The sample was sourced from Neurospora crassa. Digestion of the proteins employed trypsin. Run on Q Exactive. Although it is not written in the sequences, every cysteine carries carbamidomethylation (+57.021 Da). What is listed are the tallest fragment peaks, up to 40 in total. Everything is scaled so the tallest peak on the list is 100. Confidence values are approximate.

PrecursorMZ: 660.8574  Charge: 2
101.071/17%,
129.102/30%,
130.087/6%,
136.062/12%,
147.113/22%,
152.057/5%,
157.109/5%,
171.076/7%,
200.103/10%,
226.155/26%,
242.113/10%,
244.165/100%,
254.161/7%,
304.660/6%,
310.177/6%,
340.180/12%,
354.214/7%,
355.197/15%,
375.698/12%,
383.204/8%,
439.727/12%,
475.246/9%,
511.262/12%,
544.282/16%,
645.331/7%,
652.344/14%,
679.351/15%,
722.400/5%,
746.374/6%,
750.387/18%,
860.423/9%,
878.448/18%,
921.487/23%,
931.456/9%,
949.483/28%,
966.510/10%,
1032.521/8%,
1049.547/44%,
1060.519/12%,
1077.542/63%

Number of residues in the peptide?
It contains 12 residues.

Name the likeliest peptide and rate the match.
RPEQPAAQAQPK
Chance of being right: 99%

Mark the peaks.
244.165 is y2 | 1077.542 is b10 | 1049.547 is a10 | 129.102 is y1-H2O | 949.483 is b9 | 226.155 is y2-H2O | 921.487 is y9-NH3 | 147.113 is y1 | 750.387 is b7 | 878.448 is b8 | 101.071 is immonium Q | 679.351 is b6 | 355.197 is y3-NH3 | 652.344 is precursor-NH3++ | 375.698 is b7++ | 511.262 is b4 | 439.727 is b8++ | 340.180 is b6++ | 1060.519 is b10-NH3 | 200.103 is int AQ | 475.246 is b9++ | 383.204 is b3 | 354.214 is y3-H2O | 254.161 is b2 | 130.087 is y1-NH3

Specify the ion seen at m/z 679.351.
mz=679.351; ion=b6; description=the first 6 residues (RPEQPA), charge 1+

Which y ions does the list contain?
y1 and y2.

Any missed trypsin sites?
There are none.